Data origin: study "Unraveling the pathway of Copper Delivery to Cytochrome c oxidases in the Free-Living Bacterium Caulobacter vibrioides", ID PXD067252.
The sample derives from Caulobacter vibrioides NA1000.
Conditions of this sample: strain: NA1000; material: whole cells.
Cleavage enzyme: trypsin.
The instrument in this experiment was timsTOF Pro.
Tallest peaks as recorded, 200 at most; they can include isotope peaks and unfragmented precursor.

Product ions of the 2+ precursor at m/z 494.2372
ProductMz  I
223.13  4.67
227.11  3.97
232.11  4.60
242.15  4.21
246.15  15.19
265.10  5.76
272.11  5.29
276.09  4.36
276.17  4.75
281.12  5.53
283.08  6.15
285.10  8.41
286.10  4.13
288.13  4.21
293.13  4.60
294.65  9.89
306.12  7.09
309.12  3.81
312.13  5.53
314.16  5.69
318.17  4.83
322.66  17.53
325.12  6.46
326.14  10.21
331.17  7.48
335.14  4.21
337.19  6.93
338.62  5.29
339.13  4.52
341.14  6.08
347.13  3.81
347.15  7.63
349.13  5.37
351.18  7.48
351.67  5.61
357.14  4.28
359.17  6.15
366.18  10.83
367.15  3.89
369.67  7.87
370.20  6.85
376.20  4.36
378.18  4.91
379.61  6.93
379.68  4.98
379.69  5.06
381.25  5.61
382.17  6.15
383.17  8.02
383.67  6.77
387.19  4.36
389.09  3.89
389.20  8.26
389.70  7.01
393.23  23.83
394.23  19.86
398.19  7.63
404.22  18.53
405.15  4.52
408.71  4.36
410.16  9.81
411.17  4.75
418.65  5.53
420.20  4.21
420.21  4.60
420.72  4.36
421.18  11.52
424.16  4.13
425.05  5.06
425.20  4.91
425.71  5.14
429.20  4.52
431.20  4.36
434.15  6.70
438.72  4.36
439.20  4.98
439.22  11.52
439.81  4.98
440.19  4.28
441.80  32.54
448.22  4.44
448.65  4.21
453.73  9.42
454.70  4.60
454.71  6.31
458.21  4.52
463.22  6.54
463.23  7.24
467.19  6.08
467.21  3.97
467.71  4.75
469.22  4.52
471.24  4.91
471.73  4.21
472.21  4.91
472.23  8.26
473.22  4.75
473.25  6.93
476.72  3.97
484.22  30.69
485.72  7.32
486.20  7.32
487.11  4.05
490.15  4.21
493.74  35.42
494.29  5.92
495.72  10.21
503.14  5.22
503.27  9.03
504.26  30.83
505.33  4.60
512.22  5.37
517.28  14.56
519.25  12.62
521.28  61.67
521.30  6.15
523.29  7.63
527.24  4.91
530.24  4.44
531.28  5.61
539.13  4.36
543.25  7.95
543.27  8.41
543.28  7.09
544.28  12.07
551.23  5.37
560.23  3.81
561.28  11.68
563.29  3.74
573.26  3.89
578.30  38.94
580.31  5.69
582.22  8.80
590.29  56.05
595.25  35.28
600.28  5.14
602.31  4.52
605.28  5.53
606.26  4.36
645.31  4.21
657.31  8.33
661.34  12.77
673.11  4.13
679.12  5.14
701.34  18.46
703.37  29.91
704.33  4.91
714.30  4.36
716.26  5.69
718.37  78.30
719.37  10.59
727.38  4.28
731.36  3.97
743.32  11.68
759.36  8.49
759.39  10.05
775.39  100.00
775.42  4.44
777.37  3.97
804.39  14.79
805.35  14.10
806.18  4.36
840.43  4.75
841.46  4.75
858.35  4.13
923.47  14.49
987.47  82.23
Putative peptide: M[+15.9949]HIAN[+0.9840]GTAR - 0.65
Annotated peaks: 246.15 is y2; 285.10 is b2; 387.19 is y4-NH3; 398.19 is b3; 404.22 is y4; 469.22 is b4; 485.72 is precursor-NH3²⁺; 519.25 is y5; 573.26 is y6-NH3; 590.29 is y6; 703.37 is y7; 840.43 is y8; 987.47 is precursor